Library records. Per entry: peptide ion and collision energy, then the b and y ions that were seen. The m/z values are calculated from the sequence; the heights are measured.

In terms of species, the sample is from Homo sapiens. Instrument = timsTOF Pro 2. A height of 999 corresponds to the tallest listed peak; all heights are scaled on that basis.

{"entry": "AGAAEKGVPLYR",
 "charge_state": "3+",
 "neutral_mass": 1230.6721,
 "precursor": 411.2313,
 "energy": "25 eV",
 "mz_array": [274.6632,338.1823,391.2138,400.1827,416.7556,451.2664,481.2769,516.7955,528.2776,548.3191,552.3140,580.8248,585.2991,647.3875,684.3675,704.4090,832.5040,961.5466,1032.5836],
 "intensity_array": [91,32,145,129,352,689,68,255,343,999,262,184,268,165,191,369,310,107,97],
 "label": ["y4²⁺","y2","b9²⁺","b5","y7²⁺","y3","y8²⁺","y9²⁺","b6","y4","y10²⁺","y11²⁺","b7","y5","b8","y6","y7","y8","y9"]}

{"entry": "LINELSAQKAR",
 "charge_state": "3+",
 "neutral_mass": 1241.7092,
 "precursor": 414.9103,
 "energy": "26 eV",
 "mz_array": [330.6930,374.2510,387.2350,470.2609,502.3096,508.7778,565.3198,573.3467,583.3450,660.3787,670.3770,741.4141,773.4628,902.5054,1016.5483],
 "intensity_array": [565,415,522,111,211,569,492,446,181,999,207,242,849,377,127],
 "label": ["y6²⁺","y3","y7²⁺","b4","y4","y9²⁺","y10²⁺","y5","b5","y6","b6","b7","y7","y8","y9"]}

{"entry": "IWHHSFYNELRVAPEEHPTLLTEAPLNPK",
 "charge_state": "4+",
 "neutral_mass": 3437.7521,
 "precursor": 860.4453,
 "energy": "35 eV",
 "mz_array": [358.2085,437.2296,568.3453,607.7725,639.3824,647.3743,661.3205,742.3651,768.4250,780.4250,827.4178,928.9913,940.4656,982.5568,1004.9869,1073.5164,1095.6409,1196.6885,1214.5377,1285.6506,1293.7413],
 "intensity_array": [182,190,412,476,396,999,325,452,428,238,182,278,682,198,222,389,174,389,198,103,404],
 "label": ["y3","b3","y5","b9²⁺","y6","y12²⁺","b5","b11²⁺","y7","y14²⁺","b13²⁺","y17²⁺","b15²⁺","y9","b16²⁺","b17²⁺","y10","y11","b9","b21²⁺","y12"]}

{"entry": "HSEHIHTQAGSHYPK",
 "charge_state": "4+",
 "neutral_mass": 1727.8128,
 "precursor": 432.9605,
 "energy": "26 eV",
 "mz_array": [225.0982,244.1656,246.1035,354.1408,371.1750,380.1928,407.2289,485.7281,491.1997,521.2466,549.7574,563.2755,604.2838,631.3198,688.3413,688.3469,741.3427,759.3784,796.3842,887.4370,970.4490,988.4847,1125.5436],
 "intensity_array": [660,516,758,741,999,758,588,290,403,596,72,387,282,660,403,379,145,637,201,354,508,524,72],
 "label": ["b2","y2","b4²⁺","b3","b6²⁺","y7²⁺","y3","b8²⁺","b4","b9²⁺","b10²⁺","y10²⁺","b5","y5","y6","y12²⁺","b6","y7","y14²⁺","y8","b8","y9","y10"]}

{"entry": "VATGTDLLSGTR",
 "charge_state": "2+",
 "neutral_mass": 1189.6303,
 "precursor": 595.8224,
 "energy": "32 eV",
 "mz_array": [333.1881,420.2201,430.2296,533.3042,545.2566,646.3882,658.3406,761.4152,862.4629,919.4843,1020.5320,1091.5691],
 "intensity_array": [387,717,790,999,467,572,427,967,491,459,572,637],
 "label": ["y3","y4","b5","y5","b6","y6","b7","y7","y8","y9","y10","y11"]}

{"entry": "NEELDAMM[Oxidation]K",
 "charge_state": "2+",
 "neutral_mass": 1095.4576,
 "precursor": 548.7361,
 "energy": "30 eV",
 "mz_array": [244.0928,294.1482,373.1354,425.1887,486.2195,496.2258,601.2464,611.2527,672.2835,724.3368,853.3794,950.3594,982.4220],
 "intensity_array": [234,184,164,526,30,275,98,697,150,999,605,105,250],
 "label": ["b2","y2","b3","y3","b4","y4","b5","y5","b6","y6","y7","b8","y8"]}

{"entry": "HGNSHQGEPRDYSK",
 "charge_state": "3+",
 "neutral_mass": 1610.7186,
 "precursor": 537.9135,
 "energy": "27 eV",
 "mz_array": [397.2082,533.2215,608.2661,652.3049,689.7978,737.8371,765.3890,894.4316,951.4531,1079.5116],
 "intensity_array": [941,651,848,953,685,999,651,476,279,407],
 "label": ["y3","b5","b11²⁺","y11²⁺","b12²⁺","y13²⁺","y6","y7","y8","y9"]}